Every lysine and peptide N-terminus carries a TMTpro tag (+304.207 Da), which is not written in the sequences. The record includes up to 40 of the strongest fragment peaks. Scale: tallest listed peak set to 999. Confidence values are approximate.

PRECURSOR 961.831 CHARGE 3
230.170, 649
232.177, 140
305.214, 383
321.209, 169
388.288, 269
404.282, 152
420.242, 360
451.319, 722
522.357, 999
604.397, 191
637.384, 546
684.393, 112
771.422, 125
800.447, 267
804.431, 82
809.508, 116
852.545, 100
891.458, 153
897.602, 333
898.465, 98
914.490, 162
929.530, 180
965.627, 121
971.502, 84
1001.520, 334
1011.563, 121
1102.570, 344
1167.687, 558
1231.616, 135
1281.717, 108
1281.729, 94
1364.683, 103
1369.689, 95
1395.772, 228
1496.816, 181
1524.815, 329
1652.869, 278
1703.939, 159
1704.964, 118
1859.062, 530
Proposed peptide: DKISDNNEQETSNYDAK
Certainty: 0.99
Elemental formula: C103[13C]21H198N26[15N]6O45
Calculated mass: 2882.4715 Da
Matched intensity: 62%
Cleavages seen: 15 of 16
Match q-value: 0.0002
Protein match: General transcription factor IIIC, polypeptide 3 (Gtf3c3, Q3TMP1)
Organism: Mus musculus
Measured neutral mass: 2882.471 Da
What each peak is:
  451.319 y1
  522.357 y2
  637.384 y3
  800.447 y4
  914.490 y5
  1001.520 y6
  1102.570 y7
  1231.616 y8
  420.242 b1
  852.545 b2
  965.627 b3
  1167.687 b5
  1281.729 b6
  1395.772 b7
  1524.815 b8
  1652.869 b9
  891.458 b10²⁺
  1496.816 a8
  305.214 cleaved tag

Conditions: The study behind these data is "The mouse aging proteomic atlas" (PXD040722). Sample origin: Mus musculus. Sample conditions: strain: C57BL/6J; genotype: wild type; mixed in run: ages 6, 15, 24 and 30 months. Protein cleavage by trypsin. The measurements were made on Orbitrap Fusion Lumos.